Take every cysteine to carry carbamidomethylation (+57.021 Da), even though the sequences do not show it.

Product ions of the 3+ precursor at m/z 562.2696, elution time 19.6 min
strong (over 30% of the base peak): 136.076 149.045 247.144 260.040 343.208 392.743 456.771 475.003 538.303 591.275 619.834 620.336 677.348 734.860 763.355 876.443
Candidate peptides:
- ESDDYYQVRPLGSR, firm
Mods: none
Molecular formula: C72H109N21O26
Precursor mass error: +1.0 ppm
Intensity explained: 61%
Order taken from the database: E1-S2, R9-R14
Assignments: imm. Y (136.076), y6 2+ (343.208), y7 2+ (392.743), y8 2+ (456.771), y9 2+ (538.303), y10 2+ (619.834), y10 2+ isotope (620.336), y11 2+ (677.348), y12 2+ (734.860)

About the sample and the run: Sample conditions: material: biological traces on historical clothing; extract: SDS-PAGE single band, trypsin digest. Protease used: trypsin. Instrument used: Orbitrap Astral.